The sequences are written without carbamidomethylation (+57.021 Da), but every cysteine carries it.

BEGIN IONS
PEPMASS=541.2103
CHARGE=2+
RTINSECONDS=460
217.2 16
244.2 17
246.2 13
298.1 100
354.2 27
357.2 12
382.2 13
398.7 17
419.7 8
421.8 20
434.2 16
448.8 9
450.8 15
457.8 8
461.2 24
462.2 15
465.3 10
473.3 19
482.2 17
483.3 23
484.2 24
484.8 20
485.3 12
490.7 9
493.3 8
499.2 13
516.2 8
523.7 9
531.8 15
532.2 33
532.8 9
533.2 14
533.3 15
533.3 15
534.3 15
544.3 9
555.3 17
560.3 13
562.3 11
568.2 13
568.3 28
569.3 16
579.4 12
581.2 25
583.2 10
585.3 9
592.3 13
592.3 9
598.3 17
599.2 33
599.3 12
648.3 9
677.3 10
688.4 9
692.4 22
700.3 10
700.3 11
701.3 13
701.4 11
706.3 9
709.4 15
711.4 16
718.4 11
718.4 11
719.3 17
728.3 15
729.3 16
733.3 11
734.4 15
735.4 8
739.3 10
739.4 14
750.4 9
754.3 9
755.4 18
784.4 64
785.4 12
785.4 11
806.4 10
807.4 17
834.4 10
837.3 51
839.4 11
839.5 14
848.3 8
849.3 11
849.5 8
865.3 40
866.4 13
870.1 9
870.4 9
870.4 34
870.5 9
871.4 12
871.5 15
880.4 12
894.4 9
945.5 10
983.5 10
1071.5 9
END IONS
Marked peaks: y2 +PT (217.2) | y3 +H (354.2) | y4 +E (483.3) | y5 +D (598.3) | y6 +W (784.4) | b2 +CH (298.1) | b3 +W (484.2) | b4 +D (599.2) | b5 +E (728.3) | b6 +H (865.3) | y4-H2O (465.3) | b4-H2O (581.2) | a6 (837.3) | precursor-H2O 2+ (532.2) | y6 isotope (785.4) | b6 isotope (866.4)
Ranked matches:
1. CHWDEHPT	99%
Modifications: only the fixed ones; Molecular formula: C46H60N14O15S; Error: -2.1 ppm; Matched intensity: 32%; Cleavages seen: 5 of 7; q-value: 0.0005; From protein: Transmembrane 9 superfamily member 1 (EMP70, P32802); Species: Saccharomyces cerevisiae; Peptide ends: one end was not made by the enzyme; Residues the ladder does not order: C1-H2, P7-T8

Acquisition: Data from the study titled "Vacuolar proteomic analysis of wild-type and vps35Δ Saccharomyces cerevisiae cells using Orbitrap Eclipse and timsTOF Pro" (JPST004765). Sample organism: Saccharomyces cerevisiae. The sample: strain: BY4741; material: isolated vacuoles; genotype: vps35 deletion; time: stationary phase. The enzyme used for digestion was trypsin. The fragment scans are low resolution (about ±0.5 m/z).